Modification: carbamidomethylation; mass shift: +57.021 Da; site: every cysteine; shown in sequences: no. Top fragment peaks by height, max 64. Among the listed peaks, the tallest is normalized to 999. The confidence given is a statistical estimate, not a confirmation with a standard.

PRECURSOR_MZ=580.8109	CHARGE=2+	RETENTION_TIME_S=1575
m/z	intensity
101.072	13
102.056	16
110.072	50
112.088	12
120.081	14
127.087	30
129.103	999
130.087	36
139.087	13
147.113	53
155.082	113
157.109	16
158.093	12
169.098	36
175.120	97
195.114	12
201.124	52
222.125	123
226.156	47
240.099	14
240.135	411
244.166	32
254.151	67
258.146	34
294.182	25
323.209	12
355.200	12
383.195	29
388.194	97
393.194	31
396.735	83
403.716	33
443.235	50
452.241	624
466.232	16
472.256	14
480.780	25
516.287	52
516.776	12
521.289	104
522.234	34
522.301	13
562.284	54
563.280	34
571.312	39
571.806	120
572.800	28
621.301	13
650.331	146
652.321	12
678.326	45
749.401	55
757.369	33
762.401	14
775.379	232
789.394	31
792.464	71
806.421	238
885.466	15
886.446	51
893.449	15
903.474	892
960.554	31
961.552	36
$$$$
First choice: EKPGVESMRK
Confidence: firm, 99%
Runners-up: n/a
Share of listed intensity explained: 74% | Bond coverage: 7 of 9 | Protein match: Nck-associated protein 1 (NCKAP1, Q9Y2A7) | Organism: Homo sapiens
Assignments:
- 102.056: a1
- 112.088: imm. R-NH3
- 127.087: int PG-CO
- 129.103: y1-H2O
- 130.087: y1-NH3
- 147.113: y1
- 155.082: int PG
- 226.156: int KP
- 240.135: b2-H2O
- 254.151: int PGV
- 258.146: b2
- 355.200: b3
- 383.195: int PGVE
- 403.716: y7++
- 443.235: y8-H2O++
- 452.241: y8++
- 516.287: y9++
- 521.289: y4
- 571.806: precursor-H2O++
- 650.331: y5
- 749.401: y6
- 789.394: y7-NH3
- 806.421: y7
- 885.466: y8-H2O
- 886.446: y8-NH3
- 903.474: y8

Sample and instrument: The sample comes from Homo sapiens. Recorded for this sample: material: cell line; strain: IOSE397. For digestion, trypsin was used. Spectra were acquired by HCD fragmentation.